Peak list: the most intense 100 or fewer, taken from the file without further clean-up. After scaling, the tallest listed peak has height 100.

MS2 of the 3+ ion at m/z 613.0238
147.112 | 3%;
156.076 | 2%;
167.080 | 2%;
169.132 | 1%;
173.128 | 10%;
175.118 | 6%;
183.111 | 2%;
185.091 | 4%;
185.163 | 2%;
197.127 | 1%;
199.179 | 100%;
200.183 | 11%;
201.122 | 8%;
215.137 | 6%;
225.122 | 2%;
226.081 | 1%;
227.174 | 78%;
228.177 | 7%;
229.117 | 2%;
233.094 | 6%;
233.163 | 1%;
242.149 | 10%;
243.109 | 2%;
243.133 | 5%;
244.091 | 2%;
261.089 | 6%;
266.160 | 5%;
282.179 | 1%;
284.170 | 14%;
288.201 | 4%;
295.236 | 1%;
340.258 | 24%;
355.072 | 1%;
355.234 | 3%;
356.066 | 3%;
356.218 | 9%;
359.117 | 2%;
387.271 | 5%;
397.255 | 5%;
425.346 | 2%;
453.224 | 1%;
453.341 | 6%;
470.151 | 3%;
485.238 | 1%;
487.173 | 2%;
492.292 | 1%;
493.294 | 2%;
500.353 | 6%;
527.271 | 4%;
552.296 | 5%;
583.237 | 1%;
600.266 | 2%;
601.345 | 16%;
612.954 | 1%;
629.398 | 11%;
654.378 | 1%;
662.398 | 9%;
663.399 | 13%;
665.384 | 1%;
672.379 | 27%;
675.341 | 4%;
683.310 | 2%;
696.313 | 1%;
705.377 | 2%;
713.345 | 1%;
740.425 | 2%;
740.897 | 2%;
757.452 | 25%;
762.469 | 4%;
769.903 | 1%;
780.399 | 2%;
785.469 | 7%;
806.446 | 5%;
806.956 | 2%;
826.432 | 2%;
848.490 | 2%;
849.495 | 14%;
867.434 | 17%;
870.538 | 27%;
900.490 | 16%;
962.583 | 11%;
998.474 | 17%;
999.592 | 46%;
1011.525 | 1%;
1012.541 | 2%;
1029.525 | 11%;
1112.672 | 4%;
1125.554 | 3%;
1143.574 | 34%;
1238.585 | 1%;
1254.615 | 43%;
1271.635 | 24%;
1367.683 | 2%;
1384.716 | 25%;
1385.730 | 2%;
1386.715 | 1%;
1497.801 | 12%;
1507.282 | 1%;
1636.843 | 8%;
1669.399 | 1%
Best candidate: LLIIIQNEDIAGFIHK [99%]
Modified residues: none | Molecular formula: C86H141N21O23 | Theoretical neutral mass: 1836.0509 Da | Backbone bonds with an ion: 13 of 15 | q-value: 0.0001 | Taxon: Homo sapiens | Order not shown by the fragments: G12-F13
Fragment matches: 147.112 y1, 284.170 y2, 397.255 y3, 601.345 y5, 672.379 y6, 785.469 y7, 900.490 y8, 1029.525 y9, 1143.574 y10, 1271.635 y11, 1384.716 y12, 1497.801 y13, 227.174 b2, 340.258 b3, 453.341 b4, 266.160 y2-H2O, 1011.525 y9-H2O, 1125.554 y10-H2O, 1254.615 y11-NH3, 1367.683 y12-NH3, 740.897 y13-NH3²⁺, 199.179 a2, 425.346 a4, 201.122 int DI-CO, 226.081 int NE-H2O, 229.117 int DI, 242.149 int IQ, 243.109 int QN, 244.091 int NE, 355.234 int IIQ, 359.117 int NED, 487.173 int QNED, 200.183 a2 isotope, 228.177 b2 isotope, 1385.730 y12 isotope

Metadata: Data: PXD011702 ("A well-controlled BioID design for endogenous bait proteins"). Derived from Homo sapiens. The study develops a BioID proximity-labelling design for endogenous p53 in which a T2A-BirA* module is knocked into the TP53 locus and a base editor converts T2A cleavage into a p53-BirA* fusion, giving isogenic control and bait populations. Endogenous-design samples are compared with forced overexpression of p53-BirA* and parental controls by label-free quantification after doxorubicin treatment, in biological triplicate. Sample details: strain: HCT116; material: cells; treatment: doxorubicin and biotin; dose: doxorubicin 1 µM; biotin 50 µM; time: 24 h; medium: McCoy's 5A with dialyzed FBS; extract: streptavidin enrichment of biotinylated proteins. The sample was digested using trypsin. Measured on Q Exactive. The peak lists were processed by MaxQuant, which moves fragments of known charge to their 1+ m/z.